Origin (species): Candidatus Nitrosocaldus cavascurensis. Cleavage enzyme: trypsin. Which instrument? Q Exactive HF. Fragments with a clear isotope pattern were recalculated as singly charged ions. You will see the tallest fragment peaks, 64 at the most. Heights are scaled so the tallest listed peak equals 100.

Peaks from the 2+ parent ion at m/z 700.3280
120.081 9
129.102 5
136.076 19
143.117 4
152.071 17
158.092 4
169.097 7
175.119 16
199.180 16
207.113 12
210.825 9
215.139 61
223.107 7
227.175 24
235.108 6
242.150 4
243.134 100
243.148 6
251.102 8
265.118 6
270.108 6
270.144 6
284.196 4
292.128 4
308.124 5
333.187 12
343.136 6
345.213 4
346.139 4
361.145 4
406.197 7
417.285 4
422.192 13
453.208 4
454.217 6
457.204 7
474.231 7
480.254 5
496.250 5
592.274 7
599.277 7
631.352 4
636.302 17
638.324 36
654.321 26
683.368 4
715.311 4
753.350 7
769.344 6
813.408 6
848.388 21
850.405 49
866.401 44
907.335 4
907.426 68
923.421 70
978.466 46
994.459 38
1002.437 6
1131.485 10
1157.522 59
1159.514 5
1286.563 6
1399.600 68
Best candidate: IEYAGP[Oxidation]DGTFGTR
Probability: 0.60
Other contenders: n/a
Fragment ions:
175.119	y1 +R
333.187	y3 +GT
480.254	y4 +F
638.324	y6 +GT
753.350	y7 +D
866.401	y8 +P[Oxidation]
923.421	y9 +G
994.459	y10 +A
1157.522	y11 +Y
1286.563	y12 +E
243.134	b2 +IE
406.197	b3 +Y
158.092	y1-NH3
848.388	y8-H2O
453.208	y9-H2O^2
215.139	a2
207.113	internal YA-CO
235.108	internal YA
292.128	internal YAG
120.081	F immonium
136.076	Y immonium